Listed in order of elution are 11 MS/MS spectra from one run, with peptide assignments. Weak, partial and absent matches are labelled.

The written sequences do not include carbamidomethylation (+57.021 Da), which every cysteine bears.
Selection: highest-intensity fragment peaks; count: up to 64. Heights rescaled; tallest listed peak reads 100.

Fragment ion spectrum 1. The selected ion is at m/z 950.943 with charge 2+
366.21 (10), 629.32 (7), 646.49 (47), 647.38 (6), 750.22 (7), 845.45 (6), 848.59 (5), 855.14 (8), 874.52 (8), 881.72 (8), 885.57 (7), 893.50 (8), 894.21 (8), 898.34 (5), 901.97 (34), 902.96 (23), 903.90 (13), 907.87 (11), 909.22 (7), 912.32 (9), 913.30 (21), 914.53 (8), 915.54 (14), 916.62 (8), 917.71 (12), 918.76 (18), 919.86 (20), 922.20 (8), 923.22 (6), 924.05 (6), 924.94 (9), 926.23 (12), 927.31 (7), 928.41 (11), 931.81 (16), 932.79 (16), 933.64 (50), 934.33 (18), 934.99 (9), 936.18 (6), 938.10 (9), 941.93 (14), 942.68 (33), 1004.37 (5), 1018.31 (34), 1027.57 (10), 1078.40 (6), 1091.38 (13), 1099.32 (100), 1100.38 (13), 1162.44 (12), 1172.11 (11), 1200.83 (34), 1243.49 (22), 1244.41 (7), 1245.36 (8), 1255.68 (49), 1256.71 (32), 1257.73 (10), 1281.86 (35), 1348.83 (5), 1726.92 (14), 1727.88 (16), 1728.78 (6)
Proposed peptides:
1. MREHVMNEIDNNKDR | probable, 90%
Intensity explained: 21% | Bonds covered: 5 of 14 | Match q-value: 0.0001 | Order not fixed by the main ion series: R2-N7, I9-D10, N11-D14
Identified fragments: 646.49: y(5) | 874.52: y(7) | 885.57: y(14)++ | 898.34: b(7) | 1027.57: b(8) | 1255.68: b(10) | 1726.92: b(14) | 629.32: y(5)-NH3 | 941.93: precursor-H2O++ | 647.38: y(5) isotope | 1256.71: b(10) isotope | 1727.88: b(14) isotope

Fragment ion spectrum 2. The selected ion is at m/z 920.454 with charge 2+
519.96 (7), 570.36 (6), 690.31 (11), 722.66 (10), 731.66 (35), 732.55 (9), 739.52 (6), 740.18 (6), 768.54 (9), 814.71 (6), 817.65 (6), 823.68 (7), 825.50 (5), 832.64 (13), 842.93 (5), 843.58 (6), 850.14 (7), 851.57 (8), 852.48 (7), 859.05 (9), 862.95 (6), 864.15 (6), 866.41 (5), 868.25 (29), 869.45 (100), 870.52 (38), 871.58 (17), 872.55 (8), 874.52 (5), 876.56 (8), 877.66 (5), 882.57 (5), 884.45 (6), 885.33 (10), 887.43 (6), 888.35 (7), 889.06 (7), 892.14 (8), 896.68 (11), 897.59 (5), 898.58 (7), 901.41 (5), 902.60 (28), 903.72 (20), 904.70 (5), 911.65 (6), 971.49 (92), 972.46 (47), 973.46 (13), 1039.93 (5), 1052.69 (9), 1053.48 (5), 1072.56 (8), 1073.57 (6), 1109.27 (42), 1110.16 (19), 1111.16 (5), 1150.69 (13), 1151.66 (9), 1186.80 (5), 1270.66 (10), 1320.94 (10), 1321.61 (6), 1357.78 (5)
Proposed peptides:
1. KPASVSPTTPPSPTEGEAS | confident, 99%
Intensity explained: 49% | Bonds covered: 8 of 18 | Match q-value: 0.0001 | Order not fixed by the main ion series: K1-V5, P7-T8, P11-S12, P13-E17
Identified fragments: 690.31: y(7) | 874.52: y(9) | 971.49: y(10) | 1072.56: y(11) | 1270.66: y(13) | 1357.78: y(14) | 570.36: b(6) | 768.54: b(8) | 869.45: b(9) | 1150.69: b(12) | 832.64: b(17)++ | 868.25: b(18)++ | 851.57: b(9)-H2O | 911.65: precursor-H2O++ | 870.52: b(9) isotope | 972.46: y(10) isotope | 1073.57: y(11) isotope | 1151.66: b(12) isotope

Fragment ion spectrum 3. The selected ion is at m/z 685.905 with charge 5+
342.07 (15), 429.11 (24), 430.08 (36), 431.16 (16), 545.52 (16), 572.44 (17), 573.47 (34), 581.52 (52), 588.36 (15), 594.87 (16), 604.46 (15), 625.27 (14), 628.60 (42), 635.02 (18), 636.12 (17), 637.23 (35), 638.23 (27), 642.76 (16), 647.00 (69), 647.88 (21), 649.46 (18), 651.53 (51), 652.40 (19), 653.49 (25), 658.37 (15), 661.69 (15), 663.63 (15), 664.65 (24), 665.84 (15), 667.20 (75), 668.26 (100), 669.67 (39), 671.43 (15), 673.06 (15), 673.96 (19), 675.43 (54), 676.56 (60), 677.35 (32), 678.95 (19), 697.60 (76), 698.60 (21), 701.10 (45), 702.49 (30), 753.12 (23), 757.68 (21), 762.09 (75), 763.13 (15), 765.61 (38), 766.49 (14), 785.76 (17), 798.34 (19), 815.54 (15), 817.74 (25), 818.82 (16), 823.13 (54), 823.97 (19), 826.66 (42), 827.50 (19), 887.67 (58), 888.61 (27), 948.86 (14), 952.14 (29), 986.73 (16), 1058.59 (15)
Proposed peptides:
1. SLNGGSDAQESNHPQHNGDSAEESKDSREAGSK | probable, 90%
Intensity explained: 14% | Bonds covered: 4 of 32 | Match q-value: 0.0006 | Order not fixed by the main ion series: S1-G5, S6-E10, S11-Q15, H16-N17, G18-K33
Identified fragments: 826.66: y(16)++ | 823.13: y(23)+++ | 429.11: b(5) | 762.09: b(15)++ | 887.67: b(17)++ | 649.46: b(13)++ or b(19)+++

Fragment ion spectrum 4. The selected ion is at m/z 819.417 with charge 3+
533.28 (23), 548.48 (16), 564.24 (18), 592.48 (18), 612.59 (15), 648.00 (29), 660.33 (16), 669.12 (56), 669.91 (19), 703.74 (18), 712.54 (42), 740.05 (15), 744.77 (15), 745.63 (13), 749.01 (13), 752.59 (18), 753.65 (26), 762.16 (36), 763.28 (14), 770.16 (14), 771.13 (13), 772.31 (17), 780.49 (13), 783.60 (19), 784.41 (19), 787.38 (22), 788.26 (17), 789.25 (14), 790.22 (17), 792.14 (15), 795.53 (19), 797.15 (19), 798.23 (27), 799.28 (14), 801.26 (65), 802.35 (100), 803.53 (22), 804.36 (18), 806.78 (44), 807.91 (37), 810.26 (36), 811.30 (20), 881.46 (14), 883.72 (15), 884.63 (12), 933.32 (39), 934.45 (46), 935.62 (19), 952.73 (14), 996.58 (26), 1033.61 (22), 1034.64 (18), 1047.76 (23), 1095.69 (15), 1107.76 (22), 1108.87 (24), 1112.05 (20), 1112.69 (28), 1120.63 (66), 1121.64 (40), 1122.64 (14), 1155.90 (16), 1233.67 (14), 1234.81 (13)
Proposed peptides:
1. KGNKEPNPMVQLSVQDVTQESK | confident, 99%
Intensity explained: 36% | Bonds covered: 10 of 21 | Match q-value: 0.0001 | Order not fixed by the main ion series: K1-M9, Q15-D16, T18-Q19, S21-K22
Identified fragments: 592.48: y(5) | 934.45: y(8) | 1033.61: y(9) | 1120.63: y(10) | 1233.67: y(11) | 996.58: b(9) | 1095.69: b(10) | 548.48: b(10)++ | 612.59: b(11)++ | 669.12: b(12)++ | 712.54: b(13)++ | 762.16: b(14)++ | 883.72: b(16)++ | 933.32: b(17)++ | 1047.76: b(19)++ | 1112.05: b(20)++ | 1155.90: b(21)++ or y(21)-H2O++ | 935.62: y(8) isotope | 1121.64: y(10) isotope | 1234.81: y(11) isotope

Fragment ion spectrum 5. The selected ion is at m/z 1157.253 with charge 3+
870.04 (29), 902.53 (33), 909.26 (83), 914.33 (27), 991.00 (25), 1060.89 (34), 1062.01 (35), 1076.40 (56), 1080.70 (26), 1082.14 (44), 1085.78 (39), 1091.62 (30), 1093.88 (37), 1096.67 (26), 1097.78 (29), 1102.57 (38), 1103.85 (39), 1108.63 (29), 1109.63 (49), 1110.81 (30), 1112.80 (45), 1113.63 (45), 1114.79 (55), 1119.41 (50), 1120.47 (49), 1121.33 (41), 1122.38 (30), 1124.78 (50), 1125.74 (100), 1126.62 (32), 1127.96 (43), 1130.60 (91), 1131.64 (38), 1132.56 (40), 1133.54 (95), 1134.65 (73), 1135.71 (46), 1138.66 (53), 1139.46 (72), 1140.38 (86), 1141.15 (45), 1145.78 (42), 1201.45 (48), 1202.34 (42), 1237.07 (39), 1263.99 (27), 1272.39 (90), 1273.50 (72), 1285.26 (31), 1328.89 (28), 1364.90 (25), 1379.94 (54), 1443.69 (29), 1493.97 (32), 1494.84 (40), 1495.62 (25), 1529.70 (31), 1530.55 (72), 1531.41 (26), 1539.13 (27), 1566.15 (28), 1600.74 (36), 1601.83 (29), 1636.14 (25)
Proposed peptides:
1. QAAAAATQTIAASQNAAISNKNPSAQQQLVQSCK | probable, 90%
Intensity explained: 17% | Bonds covered: 12 of 33 | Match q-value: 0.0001 | Order not fixed by the main ion series: Q8-T9, S13-Q14, N15-P23, S24-Q31, S32-K34
Identified fragments: 1093.88: y(20)++ | 1201.45: y(22)++ | 1237.07: y(23)++ | 1272.39: y(24)++ | 1328.89: y(25)++ | 1443.69: y(27)++ | 1493.97: y(28)++ | 1600.74: y(31)++ | 1636.14: y(32)++ | 1114.79: y(33)+++ | 1097.78: b(23)++ | 1539.13: b(31)++

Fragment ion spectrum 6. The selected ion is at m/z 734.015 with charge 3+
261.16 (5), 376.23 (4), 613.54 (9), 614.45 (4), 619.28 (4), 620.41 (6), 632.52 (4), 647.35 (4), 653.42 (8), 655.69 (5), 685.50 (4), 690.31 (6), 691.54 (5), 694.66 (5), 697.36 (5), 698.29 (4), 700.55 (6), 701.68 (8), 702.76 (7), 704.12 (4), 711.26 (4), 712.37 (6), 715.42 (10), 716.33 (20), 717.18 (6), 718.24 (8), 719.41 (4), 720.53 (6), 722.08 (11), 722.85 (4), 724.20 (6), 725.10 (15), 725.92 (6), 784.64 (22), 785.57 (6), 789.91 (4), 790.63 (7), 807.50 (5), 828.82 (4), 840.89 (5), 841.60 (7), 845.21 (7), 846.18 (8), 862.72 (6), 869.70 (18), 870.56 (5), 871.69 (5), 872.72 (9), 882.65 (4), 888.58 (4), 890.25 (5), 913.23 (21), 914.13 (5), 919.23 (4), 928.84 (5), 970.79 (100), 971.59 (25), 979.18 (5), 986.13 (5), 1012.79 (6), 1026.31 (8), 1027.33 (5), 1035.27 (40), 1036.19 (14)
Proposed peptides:
1. MEDSGIYVCEGINEAGISKK | confident, 99%
Intensity explained: 41% | Bonds covered: 7 of 19 | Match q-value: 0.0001 | Order not fixed by the main ion series: Y7-V8, C9-K20
Identified fragments: 653.42: y(12)++ | 784.64: y(14)++ | 840.89: y(15)++ | 869.70: y(16)++ | 913.23: y(17)++ | 970.79: y(18)++ | 1035.27: y(19)++ | 261.16: b(2) | 376.23: b(3) | 715.42: y(7)-NH3 | 1026.31: y(19)-H2O++ or y(19)-NH3++

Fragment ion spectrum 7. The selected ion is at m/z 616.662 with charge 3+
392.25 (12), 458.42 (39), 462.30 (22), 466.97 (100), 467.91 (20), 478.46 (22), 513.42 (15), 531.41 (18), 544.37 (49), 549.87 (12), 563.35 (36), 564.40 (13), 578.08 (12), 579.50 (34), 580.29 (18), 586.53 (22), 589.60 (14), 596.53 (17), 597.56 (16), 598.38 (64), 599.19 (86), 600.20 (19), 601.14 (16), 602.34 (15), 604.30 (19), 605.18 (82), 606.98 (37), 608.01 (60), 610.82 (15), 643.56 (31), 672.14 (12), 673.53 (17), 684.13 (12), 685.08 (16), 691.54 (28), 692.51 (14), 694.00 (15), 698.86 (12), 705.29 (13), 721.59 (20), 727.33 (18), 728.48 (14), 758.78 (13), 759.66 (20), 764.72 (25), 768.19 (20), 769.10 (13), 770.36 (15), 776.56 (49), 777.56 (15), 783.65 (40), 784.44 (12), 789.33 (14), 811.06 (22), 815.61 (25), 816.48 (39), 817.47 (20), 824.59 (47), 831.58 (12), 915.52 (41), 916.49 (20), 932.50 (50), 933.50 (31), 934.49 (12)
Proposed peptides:
1. SLLSQEKEELQTSLSR | probable, 90%
Intensity explained: 21% | Bonds covered: 6 of 15 | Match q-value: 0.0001 | Order not fixed by the main ion series: S1-L2, S4-E8, E9-L10, S13-R16
Identified fragments: 462.30: y(4) | 563.35: y(5) | 691.54: y(6) | 768.19: y(13)++ | 824.59: y(14)++ | 915.52: b(8) | 458.42: b(8)++ | 579.50: b(10)++ | 643.56: b(11)++ | 694.00: b(12)++ | 564.40: y(5) isotope | 692.51: y(6) isotope | 916.49: b(8) isotope

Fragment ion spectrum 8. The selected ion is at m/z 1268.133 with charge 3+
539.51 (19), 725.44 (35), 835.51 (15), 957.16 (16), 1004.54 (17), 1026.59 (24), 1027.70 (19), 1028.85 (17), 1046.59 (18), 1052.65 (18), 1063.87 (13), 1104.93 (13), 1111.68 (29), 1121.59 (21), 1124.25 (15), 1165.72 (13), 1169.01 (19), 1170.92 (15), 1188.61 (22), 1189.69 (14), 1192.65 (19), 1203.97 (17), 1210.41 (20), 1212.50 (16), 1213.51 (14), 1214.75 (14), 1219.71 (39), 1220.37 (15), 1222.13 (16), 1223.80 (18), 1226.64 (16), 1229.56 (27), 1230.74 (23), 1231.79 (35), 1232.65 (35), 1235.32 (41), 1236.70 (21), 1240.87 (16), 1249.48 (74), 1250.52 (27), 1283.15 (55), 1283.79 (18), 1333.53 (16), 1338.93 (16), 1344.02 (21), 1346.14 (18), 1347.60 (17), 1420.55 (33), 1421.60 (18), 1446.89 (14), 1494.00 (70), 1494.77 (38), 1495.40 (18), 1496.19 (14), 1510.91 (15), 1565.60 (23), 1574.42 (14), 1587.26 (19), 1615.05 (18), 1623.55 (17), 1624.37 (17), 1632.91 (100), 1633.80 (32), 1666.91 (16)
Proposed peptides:
1. KEDSDEDEDEEDEDDSDEDEDEEDEFEPPVVK | probable, 90%
Intensity explained: 17% | Bonds covered: 7 of 31 | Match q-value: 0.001 | Order not fixed by the main ion series: K1-D5, E6-E13, S16-E18, E20-E22, E23-E27, P28-K32
Identified fragments: 539.51: y(5) | 1188.61: y(10) | 1004.54: y(17)++ | 1615.05: y(27)++ | 1565.60: b(13) | 1063.87: b(18)++ | 1121.59: b(19)++ | 1632.91: b(27)++ | 1623.55: b(27)-H2O++ | 1189.69: y(10) isotope

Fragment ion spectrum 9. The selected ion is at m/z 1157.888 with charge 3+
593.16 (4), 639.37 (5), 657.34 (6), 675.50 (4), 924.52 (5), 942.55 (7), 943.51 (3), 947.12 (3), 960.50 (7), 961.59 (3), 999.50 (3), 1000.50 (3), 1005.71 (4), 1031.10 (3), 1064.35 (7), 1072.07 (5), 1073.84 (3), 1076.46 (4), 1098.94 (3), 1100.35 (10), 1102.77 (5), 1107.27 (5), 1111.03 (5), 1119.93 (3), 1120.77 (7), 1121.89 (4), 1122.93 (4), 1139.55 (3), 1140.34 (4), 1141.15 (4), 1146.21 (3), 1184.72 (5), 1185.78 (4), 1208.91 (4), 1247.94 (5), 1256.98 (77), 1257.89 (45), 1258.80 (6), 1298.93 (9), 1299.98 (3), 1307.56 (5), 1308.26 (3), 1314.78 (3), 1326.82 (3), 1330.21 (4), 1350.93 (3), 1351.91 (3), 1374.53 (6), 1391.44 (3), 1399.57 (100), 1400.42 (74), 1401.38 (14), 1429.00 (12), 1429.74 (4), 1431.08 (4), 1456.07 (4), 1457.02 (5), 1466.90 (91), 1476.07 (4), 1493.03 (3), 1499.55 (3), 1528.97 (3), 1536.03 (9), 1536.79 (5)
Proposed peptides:
1. SSGADGSLPSTPPPPEEEDDELYRQSLEIISR | probable, 90%
Intensity explained: 33% | Bonds covered: 4 of 31 | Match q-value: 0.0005 | Order not fixed by the main ion series: G3-L8, P9-T11, P15-R32
Identified fragments: 1111.03: y(18)++ | 1256.98: y(21)++ | 1399.57: y(24)++ | 1100.35: y(30)+++ | 960.50: b(11) | 1298.93: y(22)-NH3++ | 657.34: b(8)-H2O | 961.59: b(11) isotope

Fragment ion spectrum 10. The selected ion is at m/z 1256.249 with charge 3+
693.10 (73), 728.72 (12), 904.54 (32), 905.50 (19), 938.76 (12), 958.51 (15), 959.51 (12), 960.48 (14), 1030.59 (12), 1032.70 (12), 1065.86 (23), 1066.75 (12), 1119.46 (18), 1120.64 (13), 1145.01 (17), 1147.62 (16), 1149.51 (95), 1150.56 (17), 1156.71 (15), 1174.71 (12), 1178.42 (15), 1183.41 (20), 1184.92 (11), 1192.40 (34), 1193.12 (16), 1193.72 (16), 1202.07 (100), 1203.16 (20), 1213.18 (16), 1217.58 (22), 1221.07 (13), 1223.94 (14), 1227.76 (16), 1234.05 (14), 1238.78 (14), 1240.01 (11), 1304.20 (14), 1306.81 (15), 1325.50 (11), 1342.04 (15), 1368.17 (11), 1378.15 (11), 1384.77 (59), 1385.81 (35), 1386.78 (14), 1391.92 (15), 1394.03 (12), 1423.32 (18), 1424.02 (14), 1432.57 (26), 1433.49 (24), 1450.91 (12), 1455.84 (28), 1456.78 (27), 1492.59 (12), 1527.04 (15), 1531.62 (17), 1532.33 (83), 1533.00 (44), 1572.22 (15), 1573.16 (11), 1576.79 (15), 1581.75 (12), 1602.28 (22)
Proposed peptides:
1. DAGSYLMMEHVTGALSDLSFGEAPPASQPSLSSEER | possible, 60%
2. something else | possible, 40%
Identified fragments: 904.54: y(8) | 1032.70: y(9) | 1119.46: y(10) | 1384.77: y(13) | 693.10: y(13)++ | 1455.84: y(14) | 938.76: y(18)++ | 1576.79: b(15) | 1156.71: b(22)++ | 1192.40: b(23)++ | 1368.17: b(27)++ | 1432.57: b(28)++ | 1423.32: b(28)-H2O++ | 905.50: y(8) isotope | 1120.64: y(10) isotope | 1385.81: y(13) isotope | 1456.78: y(14) isotope

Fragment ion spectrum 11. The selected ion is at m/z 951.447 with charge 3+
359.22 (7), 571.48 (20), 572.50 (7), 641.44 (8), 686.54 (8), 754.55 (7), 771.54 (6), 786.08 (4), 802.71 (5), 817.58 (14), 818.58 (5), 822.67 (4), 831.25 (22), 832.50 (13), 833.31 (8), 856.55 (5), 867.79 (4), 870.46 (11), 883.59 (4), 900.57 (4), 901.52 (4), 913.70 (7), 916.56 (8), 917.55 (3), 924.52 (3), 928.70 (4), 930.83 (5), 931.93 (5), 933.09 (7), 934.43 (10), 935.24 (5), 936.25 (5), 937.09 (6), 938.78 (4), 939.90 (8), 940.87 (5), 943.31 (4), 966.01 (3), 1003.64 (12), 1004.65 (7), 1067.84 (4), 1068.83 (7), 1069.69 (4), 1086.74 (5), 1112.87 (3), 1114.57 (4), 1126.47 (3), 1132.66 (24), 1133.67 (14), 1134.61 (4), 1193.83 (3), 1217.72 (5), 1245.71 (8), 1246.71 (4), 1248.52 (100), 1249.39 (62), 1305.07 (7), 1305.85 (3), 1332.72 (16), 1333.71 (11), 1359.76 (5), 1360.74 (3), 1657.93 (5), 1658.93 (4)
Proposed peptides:
1. MDNISRNVGNASESQRCAGSLLMADR | possible, 45%
2. something else | possible, 55%
Identified fragments: 831.25: b(7) | 1067.84: b(20)++

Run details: Species: Rattus norvegicus. Neonatal rat cardiomyocytes were transfected with pre-miR-132 or a negative control miRNA to study how miR-132 overexpression changes the membrane proteome. The proteomic data support a larger study of antimiR-132 as a heart failure therapy. Membrane protein extraction (Mem-PER kit), urea/thiourea denaturation, DTT/iodoacetamide, acetone precipitation, trypsin digestion, C18 cleanup; nanoLC 2 h gradient, Orbitrap Fusion Lumos, CID MS2 in ion trap; each sample injected twice. Conditions of this sample: material: neonatal rat cardiomyocytes, membrane protein fraction. Protease for the digest: trypsin. MS instrument: Orbitrap Fusion Lumos. Fragment tolerance: 0.5 m/z.